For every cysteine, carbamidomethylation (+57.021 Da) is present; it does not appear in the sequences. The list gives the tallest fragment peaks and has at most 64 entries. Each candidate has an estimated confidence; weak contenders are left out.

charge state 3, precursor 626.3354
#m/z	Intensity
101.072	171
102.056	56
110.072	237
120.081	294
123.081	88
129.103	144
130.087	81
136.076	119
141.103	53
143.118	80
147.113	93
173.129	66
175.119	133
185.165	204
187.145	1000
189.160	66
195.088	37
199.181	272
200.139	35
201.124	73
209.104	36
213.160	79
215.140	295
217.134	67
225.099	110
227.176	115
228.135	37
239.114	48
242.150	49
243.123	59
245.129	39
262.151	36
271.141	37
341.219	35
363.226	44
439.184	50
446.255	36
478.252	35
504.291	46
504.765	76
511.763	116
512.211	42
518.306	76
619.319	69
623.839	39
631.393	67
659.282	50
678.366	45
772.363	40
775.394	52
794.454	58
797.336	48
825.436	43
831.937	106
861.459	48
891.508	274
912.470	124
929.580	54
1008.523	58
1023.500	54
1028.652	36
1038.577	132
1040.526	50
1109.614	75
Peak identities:
m/z 175.119: y1 +R
m/z 518.306: y3 +K[GG]T
m/z 631.393: y4 +I
m/z 794.454: y5 +Y
m/z 891.508: y6 +P
m/z 446.255: y6^2
m/z 1038.577: y7 +F
m/z 1109.614: y8 +A
m/z 623.839: y9^2 +H
m/z 775.394: y12^2 +STD
m/z 831.937: y13^2 +L
m/z 215.140: b2 +TL
m/z 187.145: a2
m/z 173.129: internal-LS-CO
m/z 199.181: internal-LL-CO
m/z 201.124: internal-LS
m/z 209.104: internal-HA
m/z 217.134: internal-FP-CO
m/z 227.176: internal-LL
m/z 245.129: internal-FP
m/z 110.072: imm H
m/z 120.081: imm F
m/z 136.076: imm Y
Call: TLLSTDHAFPYIK[GG]TR 99%
Modified residues: a diglycine remnant of ubiquitin on K13
Elemental formula: C85H133N23O25
Calculated monoisotopic mass: 1875.9843 Da
Mass error: +0.0 ppm
Explained intensity: 57%
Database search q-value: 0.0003
From protein: Dedicator of cytokinesis protein 6 (DOCK6, Q96HP0)
Location: 1874-1888
Taxon: Homo sapiens
Neutral mass: 1875.984 Da
Order not shown by the fragments: T1-L2, S4-D6, K13-T14

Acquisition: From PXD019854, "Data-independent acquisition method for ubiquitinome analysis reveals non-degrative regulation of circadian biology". Organism of origin: Homo sapiens. Conditions of this sample: strain: U2OS; material: cells; treatment: MG132 (proteasome inhibitor); dose: 10 µM; time: 4 h; medium: DMEM with 10% fetal bovine serum; extract: diGly (K-ε-GG) antibody enrichment; fraction: pool P2. Digested with trypsin. Fragmentation was carried out by HCD, with Q Exactive as the instrument.